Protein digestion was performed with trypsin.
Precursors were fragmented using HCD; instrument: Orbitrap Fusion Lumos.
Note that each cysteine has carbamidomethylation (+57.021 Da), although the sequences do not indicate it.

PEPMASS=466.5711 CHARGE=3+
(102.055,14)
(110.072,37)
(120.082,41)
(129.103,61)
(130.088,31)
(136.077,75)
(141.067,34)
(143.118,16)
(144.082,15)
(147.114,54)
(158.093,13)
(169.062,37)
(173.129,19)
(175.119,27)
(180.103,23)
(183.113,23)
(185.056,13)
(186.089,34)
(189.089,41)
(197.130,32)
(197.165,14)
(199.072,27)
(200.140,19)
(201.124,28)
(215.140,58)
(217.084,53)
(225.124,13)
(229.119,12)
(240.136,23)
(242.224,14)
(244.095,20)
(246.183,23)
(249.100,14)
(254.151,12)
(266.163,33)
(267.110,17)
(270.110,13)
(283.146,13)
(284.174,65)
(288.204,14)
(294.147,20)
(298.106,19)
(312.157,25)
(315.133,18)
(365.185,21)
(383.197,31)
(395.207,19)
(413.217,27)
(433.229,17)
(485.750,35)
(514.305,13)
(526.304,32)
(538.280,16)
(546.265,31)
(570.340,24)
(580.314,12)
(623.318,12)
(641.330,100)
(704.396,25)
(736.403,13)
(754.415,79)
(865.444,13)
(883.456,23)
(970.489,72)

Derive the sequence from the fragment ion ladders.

Since the precursor at m/z 466.5711 has charge 3+, its neutral mass is 1396.691 Da.

y ladder, starting at 19.018 for water plus a proton, read from the C-terminus:
y1 147.114: +128.096 = K
y2 284.174: +137.060 = H
y3 413.217: +129.043 = E
y4 526.304: +113.087 = L/I
y5 641.330: +115.026 = D
y6 754.415: +113.085 = L/I
y7 883.456: +129.041 = E
y8 970.489: +87.033 = S
Taking the last y ion from MH+ leaves 427.21 = an unread stretch

b series, read from the N-terminus, beginning at a proton (1.007):
b2 186.089: +185.082 = a gap, perhaps A + N, or G + Q
b3 315.133: +129.044 = E

Given the precursor mass, the b ion at 315.133 and the y ion at 970.489 break bonds that are 113.08 apart: L/I

The steps fix <gap 185.082>ELSELDLEHK, where a mass stands for residues that they leave open. Mass does not tell L from I, so L stands for either.

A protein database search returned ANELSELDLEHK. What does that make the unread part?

185.082 = AN (calculated 185.080)
Calculated mass 1396.683 Da; observed 1396.691 Da.

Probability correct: 99%
Interpreted peaks: {"Imm-E": 102.055, "Imm-H": 110.072, "y1-18": 129.103, "y1-17": 130.088, "y1": 147.114, "a2": 158.093, "b2-17": 169.062, "internal-LS-28": 173.129, "internal-LS-18": 183.113, "b2": 186.089, "internal-SE-28": 189.089, "internal-SE-18": 199.072, "internal-LS": 201.124, "internal-SE": 217.084, "internal-LD": 229.119, "internal-NE": 244.095, "internal-EH-18": 249.100, "y2-18": 266.163, "internal-EH": 267.110, "y2": 284.174, "b3-17": 298.106, "b3": 315.133, "y3-18": 395.207, "y3": 413.217, "y7-18^2": 433.229, "y8^2": 485.750, "y4": 526.304, "y5-18": 623.318, "y5": 641.330, "y6-18": 736.403, "y6": 754.415, "y7-18": 865.444, "y7": 883.456, "y8": 970.489}